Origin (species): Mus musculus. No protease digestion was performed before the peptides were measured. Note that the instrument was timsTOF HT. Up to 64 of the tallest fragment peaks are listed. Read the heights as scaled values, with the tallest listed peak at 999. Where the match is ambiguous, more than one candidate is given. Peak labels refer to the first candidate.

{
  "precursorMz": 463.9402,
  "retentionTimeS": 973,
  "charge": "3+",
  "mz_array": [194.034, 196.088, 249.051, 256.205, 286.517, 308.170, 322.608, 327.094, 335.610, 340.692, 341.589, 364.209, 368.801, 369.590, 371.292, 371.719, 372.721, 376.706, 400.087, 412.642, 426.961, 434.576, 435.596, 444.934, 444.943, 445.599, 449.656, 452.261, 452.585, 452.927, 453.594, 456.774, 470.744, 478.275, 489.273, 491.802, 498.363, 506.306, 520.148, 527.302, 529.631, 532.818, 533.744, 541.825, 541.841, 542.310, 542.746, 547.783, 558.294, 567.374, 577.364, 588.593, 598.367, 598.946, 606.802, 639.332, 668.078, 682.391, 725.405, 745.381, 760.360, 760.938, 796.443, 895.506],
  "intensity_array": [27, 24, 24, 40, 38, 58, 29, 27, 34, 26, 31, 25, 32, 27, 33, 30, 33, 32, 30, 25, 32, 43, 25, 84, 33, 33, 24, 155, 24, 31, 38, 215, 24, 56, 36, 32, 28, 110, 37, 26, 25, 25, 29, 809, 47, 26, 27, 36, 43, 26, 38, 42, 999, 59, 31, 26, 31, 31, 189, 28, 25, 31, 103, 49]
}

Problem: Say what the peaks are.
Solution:
m/z 489.273: y4+
m/z 371.719: y6++ +PR
m/z 456.774: y8++ +VA
m/z 506.306: y9++ +V
m/z 541.825: y10++ +A
m/z 598.367: y11++ +L
m/z 444.934: y12+++ +H
m/z 308.170: b3+ +GHL
m/z 478.275: b5+ +AV
m/z 725.405: y6-NH3+
m/z 796.443: y7-NH3+
m/z 895.506: y8-NH3+
m/z 532.818: y10-H2O++
m/z 364.209: b8-H2O++

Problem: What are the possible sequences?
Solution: GHLAVVAPRLNSR (confidence 0.99)